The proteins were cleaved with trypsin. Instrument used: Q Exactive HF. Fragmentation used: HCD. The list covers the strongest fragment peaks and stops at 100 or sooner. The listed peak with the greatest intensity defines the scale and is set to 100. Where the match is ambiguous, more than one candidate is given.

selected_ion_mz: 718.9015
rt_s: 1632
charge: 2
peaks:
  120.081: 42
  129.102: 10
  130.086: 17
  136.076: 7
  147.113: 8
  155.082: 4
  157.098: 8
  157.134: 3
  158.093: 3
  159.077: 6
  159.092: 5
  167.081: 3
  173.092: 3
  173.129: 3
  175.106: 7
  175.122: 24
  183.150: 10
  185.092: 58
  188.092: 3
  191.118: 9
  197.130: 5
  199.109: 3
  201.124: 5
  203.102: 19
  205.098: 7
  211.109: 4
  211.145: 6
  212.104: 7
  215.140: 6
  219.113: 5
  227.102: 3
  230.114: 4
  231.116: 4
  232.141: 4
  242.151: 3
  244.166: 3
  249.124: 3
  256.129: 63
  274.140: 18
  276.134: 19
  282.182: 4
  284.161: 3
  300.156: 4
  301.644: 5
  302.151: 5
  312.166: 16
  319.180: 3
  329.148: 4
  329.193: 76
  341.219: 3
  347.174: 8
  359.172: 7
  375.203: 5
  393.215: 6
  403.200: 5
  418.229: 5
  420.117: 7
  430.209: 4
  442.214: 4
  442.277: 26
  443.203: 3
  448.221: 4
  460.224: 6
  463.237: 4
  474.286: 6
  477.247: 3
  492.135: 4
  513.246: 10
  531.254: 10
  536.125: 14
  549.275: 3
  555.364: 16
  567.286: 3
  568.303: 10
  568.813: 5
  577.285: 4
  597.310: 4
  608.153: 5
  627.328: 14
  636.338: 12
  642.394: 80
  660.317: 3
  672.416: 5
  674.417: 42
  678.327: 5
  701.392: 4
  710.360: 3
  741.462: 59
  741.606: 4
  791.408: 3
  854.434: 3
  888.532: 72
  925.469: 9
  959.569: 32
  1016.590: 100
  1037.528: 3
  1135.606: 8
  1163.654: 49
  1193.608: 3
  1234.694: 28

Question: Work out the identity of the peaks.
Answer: 175.122 (y1); 232.141 (y2); 329.193 (y3); 442.277 (y4); 555.364 (y5); 642.394 (y6); 741.462 (y7); 888.532 (y8); 959.569 (y9); 1016.590 (y10); 1163.654 (y11); 1234.694 (y12); 203.102 (b2); 274.140 (b3); 158.093 (y1-17); 312.166 (y3-17); 185.092 (b2-18); 256.129 (b3-18); 403.200 (b4-18); 460.224 (b5-18); 531.254 (b6-18); 678.327 (b7-18); 175.106 (a2); 155.082 (internal PG); 173.092 (internal TA); 173.129 (internal SL-28); 183.150 (internal LP-28); 191.118 (internal AF-28); 201.124 (internal SL); 205.098 (internal FG); 211.145 (internal LP); 219.113 (internal AF); 276.134 (internal AFG); 347.174 (internal AFGA); 375.203 (internal GAFV); 120.081 (Imm-F)

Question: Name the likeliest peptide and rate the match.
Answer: TTAFGAFVSLLPGR
Conf.: 0.99

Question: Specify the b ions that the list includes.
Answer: b2 and b3.

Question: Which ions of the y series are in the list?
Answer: y1, y2, y3, y4, y5, y6, y7, y8, y9, y10, y11 and y12.

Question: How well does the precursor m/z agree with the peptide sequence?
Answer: Against the calculated m/z of 718.8985, the error is +4.2 ppm.

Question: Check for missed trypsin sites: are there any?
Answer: None present.